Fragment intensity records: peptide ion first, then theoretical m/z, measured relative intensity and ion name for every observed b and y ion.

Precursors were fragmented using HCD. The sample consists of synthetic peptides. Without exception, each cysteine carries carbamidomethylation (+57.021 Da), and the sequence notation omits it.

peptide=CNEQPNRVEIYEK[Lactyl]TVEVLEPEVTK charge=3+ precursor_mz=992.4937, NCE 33
(147.113,0.406) (y1)
(248.160,0.286) (y2)
(347.229,0.177) (y3)
(573.324,1.000) (y5)
(629.235,0.347) (b5)
(702.367,0.244) (y6)
(722.401,0.250) (y12^2)
(815.451,0.365) (y7)
(914.519,0.258) (y8)
(1043.562,0.403) (y9)
(1142.630,0.239) (y10)

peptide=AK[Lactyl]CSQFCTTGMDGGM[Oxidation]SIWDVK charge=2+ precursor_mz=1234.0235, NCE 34
(147.113,0.276) (y1)
(246.181,0.637) (y2)
(272.160,1.000) (b2)
(361.208,0.293) (y3)
(547.287,0.841) (y4)
(660.372,0.108) (y5)
(747.404,0.152) (y6)
(894.439,0.060) (y7)
(1008.482,0.209) (y9)
(1123.509,0.104) (y10)
(1311.571,0.201) (y12)
(1412.618,0.092) (y13)
(1513.666,0.106) (y14)

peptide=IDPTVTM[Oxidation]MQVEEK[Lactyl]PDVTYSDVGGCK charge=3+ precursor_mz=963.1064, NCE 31
(147.113,0.435) (y1)
(229.118,0.593) (b2)
(260.631,0.060) (y5^2)
(307.143,0.065) (y2)
(326.171,0.139) (b3)
(364.165,0.149) (y3)
(421.186,0.669) (y4)
(427.219,0.308) (b4)
(526.287,1.000) (b5)
(627.335,0.136) (b6)
(774.370,0.489) (b7)
(885.377,0.063) (y8)
(905.411,0.254) (b8)
(927.925,0.036) (y16^2)
(1033.469,0.543) (b9)
(1083.503,0.108) (b18^2)
(1132.538,0.257) (b10)
(1261.580,0.035) (b11)
(1262.577,0.160) (b22^2)
(1390.623,0.173) (b12)
(1626.732,0.019) (y14)
(1687.792,0.073) (b14)

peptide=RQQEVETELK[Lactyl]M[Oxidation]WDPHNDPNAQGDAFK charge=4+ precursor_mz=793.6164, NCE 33
(147.113,0.388) (y1)
(271.638,0.089) (b4^2)
(294.181,0.131) (y2)
(365.218,0.167) (y3)
(413.226,0.086) (b3)
(537.267,0.156) (y5)
(542.268,0.409) (b4)
(641.337,0.429) (b5)
(657.297,0.260) (y12^2)
(665.325,0.098) (y6)
(705.823,1.000) (y13^2)
(736.362,0.092) (y7)
(770.379,0.451) (b6)
(850.405,0.115) (y8)
(856.377,0.103) (y15^2)
(871.427,0.193) (b7)
(929.894,0.277) (y16^2)
(947.458,0.485) (y9)
(998.465,0.109) (b15^2)
(1000.469,0.661) (b8)
(1029.952,0.114) (y17^2)
(1062.485,0.082) (y10)
(1086.494,0.091) (y18^2)
(1113.553,0.331) (b9)
(1151.016,0.085) (y19^2)
(1176.528,0.268) (y11)
(1410.640,0.300) (y13)

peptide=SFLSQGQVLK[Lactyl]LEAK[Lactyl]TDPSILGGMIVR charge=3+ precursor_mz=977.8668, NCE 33
(175.119,0.085) (y1)
(235.108,0.129) (b2)
(274.187,0.024) (y2)
(348.192,0.052) (b3)
(387.271,0.033) (y3)
(435.224,0.021) (b4)
(518.312,0.009) (y4)
(521.807,0.042) (y10^2)
(563.282,0.010) (b5)
(575.333,0.054) (y5)
(620.304,0.016) (b6)
(632.355,0.268) (y6)
(745.439,0.245) (y7)
(748.362,0.030) (b7)
(847.431,0.078) (b8)
(858.523,0.066) (y8)
(945.555,0.083) (y9)
(960.515,0.049) (b9)
(986.543,0.007) (y17^2)
(1042.608,1.000) (y10)
(1157.635,0.185) (y11)
(1160.631,0.062) (b10)
(1258.682,0.234) (y12)
(1273.715,0.025) (b11)
(1402.758,0.018) (b12)
(1458.798,0.075) (y13)
(1473.795,0.014) (b13)
(1529.836,0.053) (y14)
(1658.878,0.029) (y15)
(1771.962,0.011) (y16)